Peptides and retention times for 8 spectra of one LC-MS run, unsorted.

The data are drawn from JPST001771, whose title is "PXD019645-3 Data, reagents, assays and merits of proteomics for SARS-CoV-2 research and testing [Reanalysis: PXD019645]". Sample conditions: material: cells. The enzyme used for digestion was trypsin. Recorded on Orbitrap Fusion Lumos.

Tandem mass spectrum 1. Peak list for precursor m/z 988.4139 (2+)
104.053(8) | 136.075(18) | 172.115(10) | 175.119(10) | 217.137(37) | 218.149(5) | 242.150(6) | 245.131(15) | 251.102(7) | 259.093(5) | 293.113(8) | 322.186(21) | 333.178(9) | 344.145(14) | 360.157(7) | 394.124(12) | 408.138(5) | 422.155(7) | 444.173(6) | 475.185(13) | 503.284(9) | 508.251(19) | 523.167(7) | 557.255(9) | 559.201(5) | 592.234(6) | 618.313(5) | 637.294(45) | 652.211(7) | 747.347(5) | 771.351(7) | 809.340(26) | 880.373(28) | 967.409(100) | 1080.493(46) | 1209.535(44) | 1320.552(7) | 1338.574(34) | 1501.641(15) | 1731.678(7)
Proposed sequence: MLDDYEEISAGDEGEFR [very strong, 99%]
Peak labels:
mz,ion
967.41,y9
1080.49,y10
637.29,y5
1209.54,y11
217.14,a2
1338.57,y12
880.37,y8
809.34,y7
322.19,y2
508.25,y4
136.08,Y immonium
245.13,b2
1501.64,y13
344.15,internal LDD
475.19,b4
394.12,internal DDY
175.12,y1
104.05,M immonium
293.11,internal YE
523.17,internal DDYE
360.16,b3
422.16,internal YEE
408.14,internal DYE
259.09,internal EE
RT: 11.9 min

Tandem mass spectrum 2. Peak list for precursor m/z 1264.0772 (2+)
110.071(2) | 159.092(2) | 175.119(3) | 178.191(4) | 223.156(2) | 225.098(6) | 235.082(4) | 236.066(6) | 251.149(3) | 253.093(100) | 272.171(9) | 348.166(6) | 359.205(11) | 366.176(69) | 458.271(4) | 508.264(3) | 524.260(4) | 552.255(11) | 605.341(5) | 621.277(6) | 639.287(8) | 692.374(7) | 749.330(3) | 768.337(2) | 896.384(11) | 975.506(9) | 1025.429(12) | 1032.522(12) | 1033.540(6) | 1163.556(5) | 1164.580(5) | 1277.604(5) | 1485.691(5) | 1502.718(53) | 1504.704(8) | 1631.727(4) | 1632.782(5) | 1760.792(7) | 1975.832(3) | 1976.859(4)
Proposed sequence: DHIWSQEEPQNMGPWSFVSPR [very strong, 99%]
Peak labels:
mz,ion
253.09,b2
366.18,b3
1502.72,y13
1032.52,y9
1025.43,b8
359.21,y3
896.38,b7
552.26,b4
272.17,y2
975.51,y8
639.29,b5
692.37,y6
1760.79,y15
621.28,b5-H2O
348.17,b3-H2O
225.10,a2
1277.60,y11
1163.56,y10
605.34,y5
1485.69,y13-NH3
458.27,y4
235.08,b2-H2O
524.26,a4
251.15,internal HI
749.33,b6-H2O
175.12,y1
110.07,H immonium
223.16,internal HI-CO
159.09,W immonium
RT: 13.9 min

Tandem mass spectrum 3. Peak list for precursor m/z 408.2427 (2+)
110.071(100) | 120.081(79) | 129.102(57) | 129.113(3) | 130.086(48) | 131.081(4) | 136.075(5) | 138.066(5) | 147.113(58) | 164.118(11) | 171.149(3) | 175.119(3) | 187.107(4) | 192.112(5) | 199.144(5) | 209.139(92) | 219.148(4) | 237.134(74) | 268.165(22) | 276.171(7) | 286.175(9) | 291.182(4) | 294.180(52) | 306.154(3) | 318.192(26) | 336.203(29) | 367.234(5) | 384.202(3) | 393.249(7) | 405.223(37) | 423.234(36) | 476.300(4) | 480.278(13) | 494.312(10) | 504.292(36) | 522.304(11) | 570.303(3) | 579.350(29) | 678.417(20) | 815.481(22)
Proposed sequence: HVVSVFK [very strong, 99%]
Peak labels:
mz,ion
110.07,H immonium
209.14,a2
120.08,F immonium
237.13,b2
147.11,y1
129.10,y1-H2O
294.18,y2
130.09,y1-NH3
405.22,b4-H2O
504.29,b5-H2O
423.23,b4
336.20,b3
579.35,y5
318.19,b3-H2O
815.48,p
268.17,internal VVS-H2O
678.42,y6
480.28,y4
522.30,b5
286.18,internal VVS
276.17,y2-H2O
393.25,y3
199.14,internal VV
187.11,internal VS
171.15,internal VV-CO
RT: 4.8 min

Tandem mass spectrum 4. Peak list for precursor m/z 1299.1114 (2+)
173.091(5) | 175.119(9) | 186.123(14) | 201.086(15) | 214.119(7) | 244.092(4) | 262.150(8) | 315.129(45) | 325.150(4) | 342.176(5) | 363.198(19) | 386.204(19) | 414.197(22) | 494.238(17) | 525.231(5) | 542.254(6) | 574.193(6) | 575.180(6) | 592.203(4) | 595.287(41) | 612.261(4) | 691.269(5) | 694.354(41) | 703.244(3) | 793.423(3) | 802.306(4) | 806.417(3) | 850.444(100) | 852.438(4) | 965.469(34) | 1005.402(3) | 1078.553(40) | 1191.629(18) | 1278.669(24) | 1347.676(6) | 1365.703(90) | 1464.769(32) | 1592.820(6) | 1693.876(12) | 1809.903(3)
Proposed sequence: AENVQSC[Carbamidomethyl]DTQVSSLLDGVVTMTSR [very strong, 99%]
Peak labels:
mz,ion
850.44,y8
1365.70,y13
315.13,b3
694.35,y6
595.29,y5
1078.55,y10
965.47,y9
1464.77,y14
1278.67,y12
414.20,b4
386.20,a4
363.20,y3
1191.63,y11
494.24,y4
201.09,b2
186.12,internal NV-CO
1693.88,y16
175.12,y1
262.15,y2
214.12,internal NV
542.25,b5
1592.82,y15
525.23,b5-NH3
173.09,a2
342.18,internal NVQ
612.26,b6-NH3
244.09,internal EN
793.42,y7
RT: 15.7 min

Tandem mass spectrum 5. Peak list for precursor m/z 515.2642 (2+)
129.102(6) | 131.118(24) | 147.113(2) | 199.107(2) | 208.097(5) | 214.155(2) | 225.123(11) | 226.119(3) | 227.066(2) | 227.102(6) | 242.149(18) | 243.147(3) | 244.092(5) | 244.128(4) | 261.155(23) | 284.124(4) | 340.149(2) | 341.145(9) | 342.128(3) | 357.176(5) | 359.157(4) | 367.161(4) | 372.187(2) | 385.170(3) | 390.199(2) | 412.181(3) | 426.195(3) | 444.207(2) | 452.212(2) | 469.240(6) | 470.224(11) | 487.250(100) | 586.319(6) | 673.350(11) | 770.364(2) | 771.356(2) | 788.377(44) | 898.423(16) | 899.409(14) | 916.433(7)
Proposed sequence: LQDSVPENK [very strong, 99%]
Peak labels:
mz,ion
487.25,y4
788.38,y7
261.16,y2
242.15,b2
898.42,y8-H2O
899.41,y8-NH3
225.12,b2-NH3
673.35,y6
470.22,y4-NH3
341.15,internal PEN
916.43,y8
586.32,y5
227.10,internal PE
129.10,y1-H2O
469.24,y4-H2O
244.09,internal QD
357.18,b3
244.13,y4 2+
243.15,y2-H2O
426.20,b4-H2O
390.20,y3
147.11,y1
372.19,y3-H2O
770.36,y7-H2O
771.36,y7-NH3
199.11,internal PE-CO
214.16,a2
340.15,b3-NH3
444.21,b4
RT: 4.0 min

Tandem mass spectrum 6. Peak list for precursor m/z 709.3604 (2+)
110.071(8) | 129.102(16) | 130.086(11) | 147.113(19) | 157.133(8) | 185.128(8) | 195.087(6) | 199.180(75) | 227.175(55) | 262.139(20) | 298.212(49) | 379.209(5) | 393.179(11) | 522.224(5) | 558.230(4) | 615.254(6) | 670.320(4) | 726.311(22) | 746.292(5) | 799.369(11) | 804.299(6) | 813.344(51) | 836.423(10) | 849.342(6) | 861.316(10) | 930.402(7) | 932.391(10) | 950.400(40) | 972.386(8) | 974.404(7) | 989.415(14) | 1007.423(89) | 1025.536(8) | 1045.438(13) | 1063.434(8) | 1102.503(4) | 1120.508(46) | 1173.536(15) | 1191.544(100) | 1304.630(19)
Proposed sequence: IIALGHSGFEMDK [very strong, 99%]
Peak labels:
mz,ion
1191.54,y11
1007.42,y9
199.18,a2
227.18,b2
813.34,y7
298.21,b3
1120.51,y10
950.40,y8
726.31,y6
262.14,y2
1304.63,y12
147.11,y1
129.10,y1-H2O
1173.54,y11-H2O
989.42,y9-H2O
393.18,y3
130.09,y1-NH3
932.39,y8-H2O
1025.54,b10
110.07,H immonium
157.13,internal IA-CO
185.13,internal IA
195.09,internal GH
522.22,y4
379.21,internal ALGH
1102.50,y10-H2O
RT: 9.2 min

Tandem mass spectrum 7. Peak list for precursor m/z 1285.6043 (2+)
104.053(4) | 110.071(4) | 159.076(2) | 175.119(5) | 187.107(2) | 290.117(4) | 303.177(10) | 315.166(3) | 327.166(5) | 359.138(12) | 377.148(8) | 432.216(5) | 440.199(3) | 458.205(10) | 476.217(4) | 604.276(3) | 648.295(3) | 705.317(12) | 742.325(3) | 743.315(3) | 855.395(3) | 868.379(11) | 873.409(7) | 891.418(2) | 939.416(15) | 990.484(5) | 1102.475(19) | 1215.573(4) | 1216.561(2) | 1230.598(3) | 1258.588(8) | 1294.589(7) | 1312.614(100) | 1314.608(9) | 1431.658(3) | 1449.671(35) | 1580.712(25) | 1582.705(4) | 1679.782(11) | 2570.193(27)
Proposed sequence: SAMSVQSSLVMHPIYAYGSEEQR [very strong, 99%]
Peak labels:
mz,ion
1312.61,y11
1449.67,y12
2570.19,p
1580.71,y13
1102.48,y9
939.42,y8
359.14,b4-H2O
705.32,y6
868.38,y7
1679.78,y14
303.18,y2
458.21,b5-H2O
1258.59,b12
377.15,b4
873.41,b9-H2O
1294.59,y11-H2O
432.22,y3
175.12,y1
990.48,b10
290.12,b3
104.05,M immonium
1215.57,y10
110.07,H immonium
476.22,b5
604.28,b6
648.30,y5
1230.60,a12
1431.66,y12-H2O
315.17,internal SVQ
159.08,b2
187.11,internal SV
891.42,b9
RT: 11.3 min

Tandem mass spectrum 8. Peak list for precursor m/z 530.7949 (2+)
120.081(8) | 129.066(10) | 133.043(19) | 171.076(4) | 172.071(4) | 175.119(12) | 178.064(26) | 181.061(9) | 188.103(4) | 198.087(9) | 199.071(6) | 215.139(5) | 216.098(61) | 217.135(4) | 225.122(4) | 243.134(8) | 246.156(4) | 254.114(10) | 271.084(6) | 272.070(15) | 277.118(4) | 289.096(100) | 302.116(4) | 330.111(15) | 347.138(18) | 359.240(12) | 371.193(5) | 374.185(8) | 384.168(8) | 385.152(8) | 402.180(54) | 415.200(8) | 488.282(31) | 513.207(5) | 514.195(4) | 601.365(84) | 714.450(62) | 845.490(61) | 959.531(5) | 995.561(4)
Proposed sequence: TNMLLELAR [very strong, 99%]
Peak labels:
mz,ion
601.37,y5
714.45,y6
216.10,b2
845.49,y7
488.28,y4
347.14,b3
330.11,b3-NH3
175.12,y1
359.24,y3
198.09,b2-H2O
243.13,internal LE
199.07,b2-NH3
959.53,y8
215.14,internal LE-CO
246.16,y2
188.10,a2
225.12,internal LE-H2O
RT: 11.9 min